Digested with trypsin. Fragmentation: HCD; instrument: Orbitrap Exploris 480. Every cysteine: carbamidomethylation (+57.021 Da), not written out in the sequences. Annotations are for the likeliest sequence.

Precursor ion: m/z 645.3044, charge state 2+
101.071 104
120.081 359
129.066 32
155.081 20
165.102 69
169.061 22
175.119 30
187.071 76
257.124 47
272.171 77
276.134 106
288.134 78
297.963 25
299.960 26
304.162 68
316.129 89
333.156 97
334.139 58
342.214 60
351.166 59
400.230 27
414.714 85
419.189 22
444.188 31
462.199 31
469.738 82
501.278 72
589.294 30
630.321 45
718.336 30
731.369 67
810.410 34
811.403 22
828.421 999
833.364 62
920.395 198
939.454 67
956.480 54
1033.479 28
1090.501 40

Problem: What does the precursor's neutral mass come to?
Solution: Multiplying (m/z − 1.00728) by 2 gives a neutral mass of 1288.594 Da.

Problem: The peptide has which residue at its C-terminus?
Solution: Arginine (R)

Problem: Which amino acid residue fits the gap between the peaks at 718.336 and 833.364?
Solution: The observed gap, 115.028, agrees with the residue mass of aspartate (D), 115.027.

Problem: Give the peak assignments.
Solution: [(175.119, "y1"), (304.162, "y2"), (419.189, "y3"), (589.294, "y5"), (718.336, "y6"), (833.364, "y7"), (920.395, "y8"), (1033.479, "y9"), (1090.501, "y10"), (129.066, "b2"), (257.124, "b4"), (101.071, "a2")]

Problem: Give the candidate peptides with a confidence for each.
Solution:
* AGAGLSDEAVDER (prob. 0.99)
Probable co-eluting peptide: EGFQPTETQPR (2+), giving b2 187.071, y2 272.171, b3 334.139, y3 400.230, b4 462.199, y4 501.278, y5 630.321, y6 731.369, y7 828.421, y8 956.480